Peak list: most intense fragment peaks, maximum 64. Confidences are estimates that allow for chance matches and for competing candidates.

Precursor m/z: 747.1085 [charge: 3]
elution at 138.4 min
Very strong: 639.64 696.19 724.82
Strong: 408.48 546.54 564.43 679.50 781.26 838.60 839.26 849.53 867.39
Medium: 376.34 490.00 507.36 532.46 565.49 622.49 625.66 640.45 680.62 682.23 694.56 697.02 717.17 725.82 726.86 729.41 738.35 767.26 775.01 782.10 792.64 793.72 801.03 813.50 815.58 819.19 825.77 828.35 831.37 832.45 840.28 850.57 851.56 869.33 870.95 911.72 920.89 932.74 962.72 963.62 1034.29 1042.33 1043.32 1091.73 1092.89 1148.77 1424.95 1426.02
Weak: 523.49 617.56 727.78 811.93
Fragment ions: 376.34 (y1 +K[TMT6plex]); 507.36 (y2 +M); 564.43 (y3 +G); 679.50 (y4 +D); 792.64 (y5 +L); 849.53 (y6 +G); 962.72 (y7 +L); 1148.77 (y8 +W); 1424.95 (y10 +YL); 815.58 (b3 +[TMT6plex]-IK[TMT6plex]D); 408.48 (b3++); 490.00 (b4++ +Y); 1091.73 (b5 +L); 546.54 (b5++); 639.64 (b6++ +W); 696.19 (b7++ +L); 724.82 (b8++ +G); 781.26 (b9++ +L); 838.60 (b10++ +D); 867.39 (b11++ +G); 932.74 (b12++ +M); 622.49 (y9-H2O++); 565.49 (y3 isotope); 680.62 (y4 isotope); 793.72 (y5 isotope); 850.57 (y6 isotope); 963.62 (y7 isotope); 1092.89 (b5 isotope); 1426.02 (y10 isotope)
Assignment: [TMT6plex]-IK[TMT6plex]DYLWLGLDGMK[TMT6plex]
Posterior probability: 0.99
Mods: a TMT 6/10/11-plex tag on the N-terminus, a TMT 6/10/11-plex tag on K2 and a TMT 6/10/11-plex tag on K13
Theoretical neutral mass: 2238.3055 Da
Bond coverage: 10 of 12
Protein: Lanosterol synthase (Lss, Q8BLN5)
Location: 366-378
Protein's organism: Mus musculus

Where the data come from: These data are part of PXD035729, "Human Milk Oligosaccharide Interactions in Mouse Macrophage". The sample is from Mus musculus. Photoactivatable diazirine-alkyne probes derived from human milk oligosaccharides were used to capture, enrich and identify their protein binding partners in live RAW264.7 mouse macrophages. Probe-crosslinked proteins were enriched and quantified by TMT multiplexing, comparing four HMO probes against a control probe and, for the 3'-sialyllactose probe, competition with excess free 3'-sialyllactose. Recorded for this sample: strain: RAW 264.7; material: macrophage cells; extract: streptavidin enrichment of probe-crosslinked proteins. For digestion, trypsin was used. Fragmentation was done with CID. Fragment masses are of low resolution, good to about 0.5 m/z.